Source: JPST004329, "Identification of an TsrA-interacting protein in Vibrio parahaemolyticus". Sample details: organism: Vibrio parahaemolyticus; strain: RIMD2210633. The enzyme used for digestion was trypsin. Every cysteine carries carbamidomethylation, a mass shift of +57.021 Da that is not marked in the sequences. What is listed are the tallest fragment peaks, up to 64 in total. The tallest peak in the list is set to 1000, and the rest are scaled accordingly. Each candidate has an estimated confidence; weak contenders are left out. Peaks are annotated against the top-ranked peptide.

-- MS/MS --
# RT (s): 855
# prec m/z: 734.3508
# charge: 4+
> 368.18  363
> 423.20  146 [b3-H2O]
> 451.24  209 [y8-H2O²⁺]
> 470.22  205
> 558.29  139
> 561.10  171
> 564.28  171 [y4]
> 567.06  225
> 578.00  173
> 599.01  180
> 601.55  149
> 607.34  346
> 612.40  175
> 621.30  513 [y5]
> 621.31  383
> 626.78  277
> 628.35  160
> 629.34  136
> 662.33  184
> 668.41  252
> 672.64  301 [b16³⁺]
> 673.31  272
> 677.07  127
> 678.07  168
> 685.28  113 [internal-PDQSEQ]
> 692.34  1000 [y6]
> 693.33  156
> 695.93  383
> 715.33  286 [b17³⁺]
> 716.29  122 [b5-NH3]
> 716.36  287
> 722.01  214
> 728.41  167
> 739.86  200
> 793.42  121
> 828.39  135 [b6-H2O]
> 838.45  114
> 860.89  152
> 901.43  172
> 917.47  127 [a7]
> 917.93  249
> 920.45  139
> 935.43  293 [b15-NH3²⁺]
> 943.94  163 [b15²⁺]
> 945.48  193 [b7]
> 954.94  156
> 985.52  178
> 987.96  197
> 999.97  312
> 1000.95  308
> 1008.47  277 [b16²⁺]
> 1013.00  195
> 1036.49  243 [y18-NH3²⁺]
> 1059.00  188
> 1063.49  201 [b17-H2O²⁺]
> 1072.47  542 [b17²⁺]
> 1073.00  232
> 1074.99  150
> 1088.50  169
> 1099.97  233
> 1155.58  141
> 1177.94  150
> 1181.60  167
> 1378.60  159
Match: M[+15.9949]RHYEIVFMVHPDQSEQVAGM[+15.9949]IER
Certainty: 85%
Alternatives: MRHYEIVFM[+15.9949]VHPDQSEQVAGM[+15.9949]IER (confidence 5%)
Too few site-determining ions to place the modification firmly.
Formula: C126H196N36O39S3
Theoretical neutral mass: 2933.3623 Da
Precursor error: +4.0 ppm
Intensity explained: 35%
Backbone bonds with an ion: 7 of 23
Neutral mass: 2933.374 Da
Order not fixed by the main ion series: M1-V7, F8-S15, M21-R24